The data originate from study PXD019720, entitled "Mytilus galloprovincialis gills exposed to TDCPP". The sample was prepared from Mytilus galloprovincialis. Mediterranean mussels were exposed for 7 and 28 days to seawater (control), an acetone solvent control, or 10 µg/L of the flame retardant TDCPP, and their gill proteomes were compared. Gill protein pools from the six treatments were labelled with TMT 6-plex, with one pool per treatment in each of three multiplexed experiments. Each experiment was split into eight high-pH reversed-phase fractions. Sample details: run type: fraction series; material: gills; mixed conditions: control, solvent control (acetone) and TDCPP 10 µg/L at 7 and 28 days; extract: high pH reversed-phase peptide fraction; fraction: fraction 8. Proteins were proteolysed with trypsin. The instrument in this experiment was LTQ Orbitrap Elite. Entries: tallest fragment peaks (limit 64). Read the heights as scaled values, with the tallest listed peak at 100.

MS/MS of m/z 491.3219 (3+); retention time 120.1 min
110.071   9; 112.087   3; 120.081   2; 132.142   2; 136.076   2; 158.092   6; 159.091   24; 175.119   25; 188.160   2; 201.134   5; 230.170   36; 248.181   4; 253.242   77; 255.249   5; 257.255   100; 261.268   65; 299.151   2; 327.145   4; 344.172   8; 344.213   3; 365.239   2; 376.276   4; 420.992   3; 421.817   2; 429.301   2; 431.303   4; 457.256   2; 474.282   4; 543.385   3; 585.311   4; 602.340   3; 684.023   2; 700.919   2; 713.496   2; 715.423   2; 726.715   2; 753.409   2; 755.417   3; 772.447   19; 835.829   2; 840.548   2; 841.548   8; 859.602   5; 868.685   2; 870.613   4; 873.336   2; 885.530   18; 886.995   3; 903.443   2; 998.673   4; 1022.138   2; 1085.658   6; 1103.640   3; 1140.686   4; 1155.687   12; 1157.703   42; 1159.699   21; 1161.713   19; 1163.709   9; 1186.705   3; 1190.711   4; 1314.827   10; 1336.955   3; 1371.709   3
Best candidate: (+229.16)-K(+229.16)LGIQIWR
Posterior probability: 0.99
Error: -0.1 ppm | Intensity explained: 26% | Bonds covered: 6 of 7 | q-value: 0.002 | Source protein: Actin-modulator (MGAL_10B002664, A0A8B6D0L8) | Position in protein: 45-52 | Species: Mytilus galloprovincialis | Order taken from the database: I6-W7
Marked peaks: y1 at 175.119 | y3 at 474.282 | y4 at 602.340 | y5 at 715.423 | y6 at 772.447 | y7 at 885.530 | b4 at 870.613 | b5 at 998.673 | y1-NH3 at 158.092 | y2-NH3 at 344.172 | y3-NH3 at 457.256 | y4-NH3 at 585.311 | y6-NH3 at 755.417 | imm. R-NH3 at 112.087 | imm. W at 159.091 | intact tag at 230.170